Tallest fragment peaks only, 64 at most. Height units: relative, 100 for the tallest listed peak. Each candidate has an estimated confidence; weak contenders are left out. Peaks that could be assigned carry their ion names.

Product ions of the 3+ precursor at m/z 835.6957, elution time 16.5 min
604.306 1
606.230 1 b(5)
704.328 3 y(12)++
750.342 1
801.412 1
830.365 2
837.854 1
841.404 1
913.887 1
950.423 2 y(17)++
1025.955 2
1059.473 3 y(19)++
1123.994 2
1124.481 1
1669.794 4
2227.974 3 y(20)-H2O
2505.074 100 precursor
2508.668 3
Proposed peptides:
1) MQQAM(+15.99)YSGNAPADMDKFVEEAR, probability 55%
Observed mass: 2504.065 Da

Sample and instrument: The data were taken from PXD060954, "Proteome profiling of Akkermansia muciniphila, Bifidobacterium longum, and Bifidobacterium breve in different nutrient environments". Sample origin: Akkermansia muciniphila ATCC BAA-835. Recorded for this sample: strain: ATCC BAA-835; treatment: monoculture; medium: BHI base medium; material: cell pellet; time: 24 h. Proteolytic enzyme: trypsin. Source instrument: timsTOF Pro.